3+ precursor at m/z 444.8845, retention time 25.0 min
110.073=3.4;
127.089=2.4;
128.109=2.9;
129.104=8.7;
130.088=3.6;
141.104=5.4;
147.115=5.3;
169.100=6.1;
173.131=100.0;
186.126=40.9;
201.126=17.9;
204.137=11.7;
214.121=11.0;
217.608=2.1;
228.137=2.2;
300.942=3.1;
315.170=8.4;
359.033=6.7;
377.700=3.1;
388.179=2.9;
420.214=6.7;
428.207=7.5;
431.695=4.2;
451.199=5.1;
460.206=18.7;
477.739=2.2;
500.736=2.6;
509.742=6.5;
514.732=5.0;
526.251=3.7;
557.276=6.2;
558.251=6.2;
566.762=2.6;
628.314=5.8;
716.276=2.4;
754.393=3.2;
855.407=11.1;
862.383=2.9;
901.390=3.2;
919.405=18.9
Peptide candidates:
1. SLNVGSM[Oxidation]AHSEGK, 99%
Elemental formula: C53H89N17O21S
Calculated mass: 1331.6140 Da
Share of listed intensity explained: 88%
Cleavages seen: 11 of 12
Order taken from the database: S1-L2
Ion assignments:
ion	m/z
imm(H)	110.073
y1-H2O	129.104
y1-NH3	130.088
y1	147.115
a2	173.131
y2-H2O	186.126
b2	201.126
y2	204.137
int. NV	214.121
int. LN	228.137
b3	315.170
y7++	388.179
y4	420.214
y9-CH4SO++	428.207
y8++	431.695
y9-H2O++	451.199
y9++	460.206
y10-CH4SO++	477.739
b10++	500.736
y10++	509.742
y5	557.276
y11-NH3++	558.251
y11++	566.762
y6	628.314
y9-CH4SO	855.407
y8	862.383
y9-H2O	901.390
y9	919.405

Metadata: Sample conditions: material: bacterial cells; medium: meat simulation medium; time: exponential growth phase. The enzyme used for digestion was trypsin. Acquisition details: instrument Q Exactive HF-X, fragmentation HCD.